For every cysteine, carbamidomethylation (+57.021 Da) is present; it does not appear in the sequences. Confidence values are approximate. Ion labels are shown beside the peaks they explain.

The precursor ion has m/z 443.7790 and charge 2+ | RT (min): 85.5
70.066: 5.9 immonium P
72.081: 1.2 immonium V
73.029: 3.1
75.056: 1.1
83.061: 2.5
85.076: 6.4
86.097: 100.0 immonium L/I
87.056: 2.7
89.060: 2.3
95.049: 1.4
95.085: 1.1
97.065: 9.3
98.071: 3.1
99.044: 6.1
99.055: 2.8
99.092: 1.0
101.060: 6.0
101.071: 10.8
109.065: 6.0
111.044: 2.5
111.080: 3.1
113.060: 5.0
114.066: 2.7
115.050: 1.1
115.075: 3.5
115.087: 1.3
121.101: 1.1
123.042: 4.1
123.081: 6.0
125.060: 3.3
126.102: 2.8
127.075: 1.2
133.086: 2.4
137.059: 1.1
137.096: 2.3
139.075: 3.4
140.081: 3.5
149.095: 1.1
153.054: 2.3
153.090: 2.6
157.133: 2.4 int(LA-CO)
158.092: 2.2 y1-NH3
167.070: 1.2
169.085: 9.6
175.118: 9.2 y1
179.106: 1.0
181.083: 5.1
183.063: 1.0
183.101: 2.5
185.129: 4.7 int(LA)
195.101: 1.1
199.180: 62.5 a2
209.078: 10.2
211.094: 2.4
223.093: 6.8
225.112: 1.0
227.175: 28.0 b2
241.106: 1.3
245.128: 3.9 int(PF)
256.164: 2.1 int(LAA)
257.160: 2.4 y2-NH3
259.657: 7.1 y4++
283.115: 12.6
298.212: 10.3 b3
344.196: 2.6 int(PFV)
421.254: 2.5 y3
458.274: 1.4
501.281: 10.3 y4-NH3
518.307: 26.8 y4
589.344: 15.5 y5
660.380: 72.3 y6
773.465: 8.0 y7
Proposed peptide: LLAAPFVR 0.99
Modifications: none
Calculated monoisotopic mass: 885.5436 Da
Mass error: -0.2 ppm
Share of listed intensity explained: 68%
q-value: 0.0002
Source protein: Methanethiol oxidase (CHLRE_13g585000v5, A0A2K3D0M7)
Location: 318-325
Taxon: Chlamydomonas reinhardtii

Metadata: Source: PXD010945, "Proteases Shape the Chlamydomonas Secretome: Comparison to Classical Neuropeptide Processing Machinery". Taxonomy: Chlamydomonas reinhardtii. Sample conditions: material: soluble secretome of mating gametes; extract: SDS-PAGE gel slice, tryptic digest. Protein digestion was performed with trypsin. Acquisition instrument: Orbitrap Fusion.